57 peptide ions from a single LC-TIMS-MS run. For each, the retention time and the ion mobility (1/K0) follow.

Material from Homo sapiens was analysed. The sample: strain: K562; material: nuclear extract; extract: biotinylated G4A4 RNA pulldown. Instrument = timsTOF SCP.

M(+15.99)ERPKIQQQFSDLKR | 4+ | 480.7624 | 15.0 min | 0.767
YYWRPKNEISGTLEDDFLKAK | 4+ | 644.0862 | 29.4 min | 0.936
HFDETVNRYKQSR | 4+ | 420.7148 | 11.0 min | 0.727
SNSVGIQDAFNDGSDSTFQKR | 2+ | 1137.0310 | 23.7 min | 1.173
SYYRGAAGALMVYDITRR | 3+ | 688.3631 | 27.8 min | 0.977
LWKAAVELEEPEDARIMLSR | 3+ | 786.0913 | 30.9 min | 1.041
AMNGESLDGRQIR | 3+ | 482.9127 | 15.0 min | 0.810
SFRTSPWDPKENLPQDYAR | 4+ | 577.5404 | 23.6 min | 0.858
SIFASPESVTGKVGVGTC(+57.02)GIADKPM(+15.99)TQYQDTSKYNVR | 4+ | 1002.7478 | 24.6 min | 1.081
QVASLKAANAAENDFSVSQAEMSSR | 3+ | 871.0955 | 25.7 min | 0.938
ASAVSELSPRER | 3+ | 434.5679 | 14.2 min | 0.716
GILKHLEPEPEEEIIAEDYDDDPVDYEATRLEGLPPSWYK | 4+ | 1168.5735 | 37.5 min | 0.996
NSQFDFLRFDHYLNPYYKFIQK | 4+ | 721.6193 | 39.1 min | 0.930
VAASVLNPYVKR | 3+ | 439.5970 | 19.2 min | 0.784
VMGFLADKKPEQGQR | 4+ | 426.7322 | 16.4 min | 0.770
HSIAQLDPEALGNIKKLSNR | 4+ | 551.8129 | 24.7 min | 0.814
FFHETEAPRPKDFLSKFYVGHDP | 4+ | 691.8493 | 28.6 min | 0.945
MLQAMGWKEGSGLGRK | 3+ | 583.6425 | 20.1 min | 0.874
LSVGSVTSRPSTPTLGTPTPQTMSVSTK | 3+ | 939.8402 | 24.4 min | 1.008
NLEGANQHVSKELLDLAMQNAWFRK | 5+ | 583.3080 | 37.3 min | 0.879
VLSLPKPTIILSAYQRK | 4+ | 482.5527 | 30.7 min | 0.828
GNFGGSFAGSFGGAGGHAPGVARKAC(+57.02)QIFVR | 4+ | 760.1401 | 27.0 min | 1.012
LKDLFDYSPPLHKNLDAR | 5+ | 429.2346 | 24.4 min | 0.759
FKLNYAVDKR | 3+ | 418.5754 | 16.8 min | 0.736
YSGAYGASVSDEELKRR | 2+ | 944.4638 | 15.9 min | 1.199
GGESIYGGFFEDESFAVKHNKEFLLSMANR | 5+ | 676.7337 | 37.9 min | 0.906
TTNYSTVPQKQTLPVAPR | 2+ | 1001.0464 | 18.0 min | 1.153
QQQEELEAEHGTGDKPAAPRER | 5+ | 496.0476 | 10.6 min | 0.805
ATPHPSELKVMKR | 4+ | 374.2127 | 11.1 min | 0.688
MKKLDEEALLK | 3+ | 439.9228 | 17.8 min | 0.768
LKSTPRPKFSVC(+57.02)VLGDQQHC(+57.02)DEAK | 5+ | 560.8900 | 17.1 min | 0.906
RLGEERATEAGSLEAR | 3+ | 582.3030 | 12.9 min | 0.850
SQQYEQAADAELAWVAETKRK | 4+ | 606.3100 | 28.2 min | 0.840
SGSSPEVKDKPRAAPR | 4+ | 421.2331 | 6.0 min | 0.728
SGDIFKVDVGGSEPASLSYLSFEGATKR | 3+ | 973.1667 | 33.7 min | 1.186
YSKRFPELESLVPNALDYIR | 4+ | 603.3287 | 38.1 min | 0.876
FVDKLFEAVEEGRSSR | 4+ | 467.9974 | 27.9 min | 0.812
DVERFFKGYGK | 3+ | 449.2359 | 21.7 min | 0.751
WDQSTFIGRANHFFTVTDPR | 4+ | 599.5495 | 33.6 min | 0.866
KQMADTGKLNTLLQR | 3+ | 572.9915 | 19.6 min | 0.874
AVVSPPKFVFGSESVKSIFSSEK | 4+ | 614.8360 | 33.1 min | 0.843
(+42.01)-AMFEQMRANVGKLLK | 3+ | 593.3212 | 41.9 min | 0.850
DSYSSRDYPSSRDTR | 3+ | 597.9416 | 10.5 min | 0.834
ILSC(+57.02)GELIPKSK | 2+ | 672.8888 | 19.8 min | 1.004
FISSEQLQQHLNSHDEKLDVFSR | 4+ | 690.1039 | 26.6 min | 0.924
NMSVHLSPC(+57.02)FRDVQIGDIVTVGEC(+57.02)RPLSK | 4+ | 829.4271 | 31.9 min | 1.049
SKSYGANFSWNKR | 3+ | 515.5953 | 16.9 min | 0.820
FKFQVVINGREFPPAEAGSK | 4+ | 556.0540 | 33.4 min | 0.854
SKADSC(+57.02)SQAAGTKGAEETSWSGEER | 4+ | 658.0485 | 13.0 min | 0.915
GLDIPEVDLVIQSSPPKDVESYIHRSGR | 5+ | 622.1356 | 35.0 min | 0.871
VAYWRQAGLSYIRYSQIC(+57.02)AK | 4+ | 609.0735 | 28.4 min | 0.874
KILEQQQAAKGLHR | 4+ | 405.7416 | 9.8 min | 0.708
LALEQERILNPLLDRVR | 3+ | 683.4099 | 31.1 min | 0.916
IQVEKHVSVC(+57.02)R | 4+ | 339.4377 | 10.7 min | 0.686
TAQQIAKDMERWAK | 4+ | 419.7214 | 24.5 min | 0.721
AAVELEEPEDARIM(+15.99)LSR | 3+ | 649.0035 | 24.3 min | 0.918
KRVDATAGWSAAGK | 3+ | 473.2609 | 12.3 min | 0.744